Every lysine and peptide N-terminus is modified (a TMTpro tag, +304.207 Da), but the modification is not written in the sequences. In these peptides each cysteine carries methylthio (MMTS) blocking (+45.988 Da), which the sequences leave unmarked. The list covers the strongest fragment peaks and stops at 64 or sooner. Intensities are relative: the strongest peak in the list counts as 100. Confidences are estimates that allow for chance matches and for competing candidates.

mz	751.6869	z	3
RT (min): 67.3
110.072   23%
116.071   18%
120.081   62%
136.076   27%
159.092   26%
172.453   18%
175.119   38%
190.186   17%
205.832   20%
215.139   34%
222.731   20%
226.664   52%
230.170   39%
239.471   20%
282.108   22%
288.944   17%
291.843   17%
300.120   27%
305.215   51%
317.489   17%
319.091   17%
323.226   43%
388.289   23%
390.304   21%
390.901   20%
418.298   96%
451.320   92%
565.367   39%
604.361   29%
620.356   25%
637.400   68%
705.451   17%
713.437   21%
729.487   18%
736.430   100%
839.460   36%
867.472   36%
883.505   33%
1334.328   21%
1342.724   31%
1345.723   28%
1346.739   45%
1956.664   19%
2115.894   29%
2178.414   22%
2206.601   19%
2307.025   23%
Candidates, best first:
- LFGNMEGDCPSDWK (very high, 99%)
PTMs: only the fixed ones; Molecular formula: C86[13C]14H151N19[15N]4O29S3; Monoisotopic mass: 2252.0561 Da; Precursor mass error: -7.7 ppm; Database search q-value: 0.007; Source protein: Transferrin receptor protein 1 (TFRC, P02786); Position in protein: 345-358; Organism: Homo sapiens; Neutral mass: 2252.039 Da
Ions assigned: 120.081 imm(F) | 159.092 imm(W) | 282.108 int PSD-H2O | 300.120 int PSD | 305.215 whole tag | 390.304 a_1 | 418.298 b_1 | 451.320 y_1 | 565.367 b_2 | 637.400 y_2 | 736.430 b_4 | 839.460 y_4 | 867.472 b_5

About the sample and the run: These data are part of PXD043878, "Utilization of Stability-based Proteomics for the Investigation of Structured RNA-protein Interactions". Organism of origin: Homo sapiens. Conditions of this sample: strain: LNCaP; material: nuclear lysate. Digestion: trypsin. The mass spectrometer used was Orbitrap Exploris 480, with HCD as the fragmentation method.